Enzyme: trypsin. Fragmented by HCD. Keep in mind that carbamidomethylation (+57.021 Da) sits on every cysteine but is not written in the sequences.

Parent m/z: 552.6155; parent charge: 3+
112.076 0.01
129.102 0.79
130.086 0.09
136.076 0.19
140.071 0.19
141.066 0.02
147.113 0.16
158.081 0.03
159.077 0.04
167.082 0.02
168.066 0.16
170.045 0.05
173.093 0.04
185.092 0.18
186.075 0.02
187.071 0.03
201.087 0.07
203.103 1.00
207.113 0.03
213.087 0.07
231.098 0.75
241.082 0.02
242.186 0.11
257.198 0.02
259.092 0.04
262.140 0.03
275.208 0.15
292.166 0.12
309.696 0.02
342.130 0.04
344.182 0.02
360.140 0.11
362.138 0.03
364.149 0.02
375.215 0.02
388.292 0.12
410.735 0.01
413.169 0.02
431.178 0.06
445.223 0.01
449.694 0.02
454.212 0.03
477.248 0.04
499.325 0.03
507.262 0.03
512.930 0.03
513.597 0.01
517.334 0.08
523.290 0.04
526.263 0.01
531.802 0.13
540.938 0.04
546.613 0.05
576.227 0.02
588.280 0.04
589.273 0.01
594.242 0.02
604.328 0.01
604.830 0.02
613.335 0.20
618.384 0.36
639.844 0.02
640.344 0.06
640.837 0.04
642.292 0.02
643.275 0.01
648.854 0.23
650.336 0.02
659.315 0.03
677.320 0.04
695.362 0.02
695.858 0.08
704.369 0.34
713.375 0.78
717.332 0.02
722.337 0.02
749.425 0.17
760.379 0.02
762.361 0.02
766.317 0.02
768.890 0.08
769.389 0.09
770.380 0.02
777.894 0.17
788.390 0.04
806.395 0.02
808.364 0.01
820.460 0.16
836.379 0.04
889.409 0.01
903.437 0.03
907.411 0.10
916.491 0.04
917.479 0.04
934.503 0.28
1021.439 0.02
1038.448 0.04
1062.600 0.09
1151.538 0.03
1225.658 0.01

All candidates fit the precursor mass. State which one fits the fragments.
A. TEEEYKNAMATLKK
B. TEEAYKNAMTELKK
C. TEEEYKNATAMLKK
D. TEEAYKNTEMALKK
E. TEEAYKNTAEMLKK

Candidate B, TEEAYKNAMTELKK.

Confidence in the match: 0.99
Interpreted peaks: 129.102 [y1-H2O] | 130.086 [y1-NH3] | 136.076 [immonium Y] | 147.113 [y1] | 173.093 [internal EA-CO] | 201.087 [internal EA] | 203.103 [a2] | 213.087 [b2-H2O] | 231.098 [b2] | 241.082 [internal EE-H2O] | 242.186 [internal LK] | 257.198 [y2-H2O] | 259.092 [internal EE] | 275.208 [y2] | 292.166 [internal YK] | 309.696 [y5++] | 342.130 [b3-H2O] | 344.182 [internal TEL] | 360.140 [b3] | 362.138 [internal MTE] | 364.149 [internal EAY] | 375.215 [y6++] | 388.292 [y3] | 410.735 [y7++] | 413.169 [b4-H2O] | 431.178 [b4] | 445.223 [internal KNAM] | 454.212 [b8++] | 477.248 [internal AYKN] | 499.325 [y4-H2O] | 517.334 [y4] | 523.290 [y9-NH3++] | 531.802 [y9++] | 546.613 [prec-H2O+++] | 576.227 [b5-H2O] | 594.242 [b5] | 604.328 [y10-H2O++] | 604.830 [y10-H2O++ isotope] | 613.335 [y10++] | 618.384 [y5] | 639.844 [y11-H2O++] | 640.344 [y11-NH3++] | 648.854 [y11++] | 704.369 [y12-H2O++] | 713.375 [y12++] | 722.337 [b6] | 749.425 [y6] | 768.890 [y13-H2O++] | 769.389 [y13-NH3++] | 777.894 [y13++] | 820.460 [y7] | 836.379 [b7] | 889.409 [b8-H2O] | 907.411 [b8] | 916.491 [y8-H2O] | 917.479 [y8-NH3] | 934.503 [y8] | 1021.439 [b9-NH3] | 1038.448 [b9] | 1062.600 [y9] | 1225.658 [y10]